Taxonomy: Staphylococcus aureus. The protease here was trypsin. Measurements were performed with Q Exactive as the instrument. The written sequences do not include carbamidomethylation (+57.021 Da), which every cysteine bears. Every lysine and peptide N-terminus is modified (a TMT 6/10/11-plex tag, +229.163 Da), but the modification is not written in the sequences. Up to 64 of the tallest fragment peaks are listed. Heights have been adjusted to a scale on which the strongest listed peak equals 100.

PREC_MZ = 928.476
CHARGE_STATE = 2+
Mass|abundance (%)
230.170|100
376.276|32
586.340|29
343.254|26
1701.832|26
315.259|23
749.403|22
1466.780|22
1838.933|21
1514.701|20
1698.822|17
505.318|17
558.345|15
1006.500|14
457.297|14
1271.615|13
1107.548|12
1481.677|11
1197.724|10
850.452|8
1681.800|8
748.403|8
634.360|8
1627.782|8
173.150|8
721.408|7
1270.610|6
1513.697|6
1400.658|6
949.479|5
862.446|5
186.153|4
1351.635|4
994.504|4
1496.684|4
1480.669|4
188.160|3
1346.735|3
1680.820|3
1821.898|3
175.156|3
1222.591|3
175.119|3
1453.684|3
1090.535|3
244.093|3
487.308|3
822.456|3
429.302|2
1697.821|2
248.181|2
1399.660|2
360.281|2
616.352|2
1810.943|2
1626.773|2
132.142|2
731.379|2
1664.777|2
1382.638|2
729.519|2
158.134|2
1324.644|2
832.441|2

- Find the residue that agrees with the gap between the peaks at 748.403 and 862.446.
  Between the peaks lies a gap of 114.043, matching asparagine (N), for which the residue mass is 114.043.

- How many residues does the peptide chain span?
  Peptide length = 12 residues.

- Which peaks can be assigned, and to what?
  - cleaved tag, 230.170
- y1, 376.276
- b3, 586.340
- b1, 343.254
- a1, 315.259
- b4, 749.403
- y2, 505.318
- a3, 558.345
- y7, 1006.500
- b2, 457.297
- y8, 1107.548
- b5, 850.452
- y4, 748.403
- y3, 634.360
- a4, 721.408
- y9, 1270.610
- y11, 1513.697
- y6, 949.479
- y5, 862.446
- b10, 1351.635
- b7, 994.504
- b11, 1480.669
- b9, 1222.591
- b8-H2O, 1090.535
- internal NE, 244.093
- y2-H2O, 487.308
- a5, 822.456
- a2, 429.302
- y10, 1399.660
- y3-H2O, 616.352
- y10-NH3, 1382.638
- b5-H2O, 832.441

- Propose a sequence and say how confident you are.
  INEYTGSNNEEK
Confidence: firm
Lower-ranked matches: none close

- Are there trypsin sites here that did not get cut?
  None.

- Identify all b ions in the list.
  b1, b2, b3, b4, b5, b7, b9, b10 and b11.

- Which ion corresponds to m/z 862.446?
  The ion observed at m/z 862.446 is y5. It represents the last 5 residues (NNEEK), charge 1+.